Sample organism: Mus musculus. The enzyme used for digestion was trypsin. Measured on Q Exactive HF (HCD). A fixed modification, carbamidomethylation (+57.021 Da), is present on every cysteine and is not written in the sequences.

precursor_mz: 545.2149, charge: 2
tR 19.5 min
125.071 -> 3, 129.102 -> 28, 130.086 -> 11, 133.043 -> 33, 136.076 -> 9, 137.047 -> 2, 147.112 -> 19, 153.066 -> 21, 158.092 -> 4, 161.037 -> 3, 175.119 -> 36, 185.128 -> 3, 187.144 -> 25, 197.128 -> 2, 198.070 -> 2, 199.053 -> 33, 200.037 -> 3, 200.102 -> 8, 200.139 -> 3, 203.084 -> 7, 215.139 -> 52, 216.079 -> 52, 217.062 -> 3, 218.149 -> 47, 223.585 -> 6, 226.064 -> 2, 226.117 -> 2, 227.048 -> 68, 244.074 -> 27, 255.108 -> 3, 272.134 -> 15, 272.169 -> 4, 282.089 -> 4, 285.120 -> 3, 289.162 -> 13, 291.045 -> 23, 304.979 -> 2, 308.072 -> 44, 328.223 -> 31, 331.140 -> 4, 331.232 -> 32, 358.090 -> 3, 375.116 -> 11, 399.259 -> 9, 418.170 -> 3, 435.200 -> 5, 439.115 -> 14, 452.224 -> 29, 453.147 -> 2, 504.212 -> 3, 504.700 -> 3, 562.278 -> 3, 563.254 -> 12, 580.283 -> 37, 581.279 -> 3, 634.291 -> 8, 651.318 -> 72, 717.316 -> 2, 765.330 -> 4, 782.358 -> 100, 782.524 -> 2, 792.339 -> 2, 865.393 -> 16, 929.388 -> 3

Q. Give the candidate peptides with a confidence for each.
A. CM(+15.99)MAQYNR
Certainty: firm, 99%

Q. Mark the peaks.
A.
- 175.119: y1
- 289.162: y2
- 452.224: y3
- 580.283: y4
- 651.318: y5
- 782.358: y6
- 929.388: y7
- 308.072: b2
- 439.115: b3
- 158.092: y1-17
- 272.134: y2-17
- 435.200: y3-17
- 563.254: y4-17
- 634.291: y5-17
- 765.330: y6-17
- 865.393: y7-64
- 244.074: b2-64
- 375.116: b3-64
- 133.043: a1
- 200.102: internal AQ
- 203.084: internal MA
- 331.140: internal MAQ
- 136.076: imm Y